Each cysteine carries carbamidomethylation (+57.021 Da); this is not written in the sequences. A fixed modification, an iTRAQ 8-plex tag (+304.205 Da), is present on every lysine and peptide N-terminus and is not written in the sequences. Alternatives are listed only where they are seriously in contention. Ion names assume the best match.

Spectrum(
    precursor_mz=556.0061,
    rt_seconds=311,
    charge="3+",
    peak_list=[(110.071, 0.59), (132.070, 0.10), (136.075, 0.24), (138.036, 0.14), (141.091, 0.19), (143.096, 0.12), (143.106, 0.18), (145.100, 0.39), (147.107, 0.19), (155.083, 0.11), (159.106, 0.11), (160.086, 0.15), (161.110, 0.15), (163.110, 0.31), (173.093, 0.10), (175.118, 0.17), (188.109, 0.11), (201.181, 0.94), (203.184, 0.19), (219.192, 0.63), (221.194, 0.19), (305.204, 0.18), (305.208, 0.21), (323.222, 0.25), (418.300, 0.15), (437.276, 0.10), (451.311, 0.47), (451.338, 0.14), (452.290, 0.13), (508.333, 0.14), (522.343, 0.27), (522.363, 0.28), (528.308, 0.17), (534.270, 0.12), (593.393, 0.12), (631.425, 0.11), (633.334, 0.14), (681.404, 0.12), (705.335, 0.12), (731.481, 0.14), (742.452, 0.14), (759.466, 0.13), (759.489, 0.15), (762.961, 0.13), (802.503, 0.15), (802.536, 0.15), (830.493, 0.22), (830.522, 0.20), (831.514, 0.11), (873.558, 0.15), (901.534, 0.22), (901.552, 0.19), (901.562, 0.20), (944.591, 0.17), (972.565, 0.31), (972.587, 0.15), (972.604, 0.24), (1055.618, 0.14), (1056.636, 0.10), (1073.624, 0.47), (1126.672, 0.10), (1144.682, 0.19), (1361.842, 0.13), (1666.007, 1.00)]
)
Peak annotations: 418.300: b1; 451.311: y1; 522.363: y2; 528.308: b8-H2O++; 593.393: y3; 631.425: b3; 742.452: b4-NH3; 759.489: b4; 830.522: b5; 873.558: a6; 901.552: b6; 972.587: b7; 1055.618: b8-H2O; 1056.636: b8-NH3; 1073.624: b8; 1126.672: b9-H2O; 1144.682: b9
Call: LRGQAAATAAK [99%]
PTMs: only the fixed ones | Error: -10.9 ppm | Bonds covered: 9 of 10 | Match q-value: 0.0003 | Stretches of unproven order: R2-G3

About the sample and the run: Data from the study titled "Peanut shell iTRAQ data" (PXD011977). The sample was prepared from Arachis hypogaea. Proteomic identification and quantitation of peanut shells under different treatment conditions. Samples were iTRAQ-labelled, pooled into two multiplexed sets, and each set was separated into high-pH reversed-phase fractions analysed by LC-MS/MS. Peptides were produced with trypsin as the protease. Instrument of acquisition: TripleTOF 5600.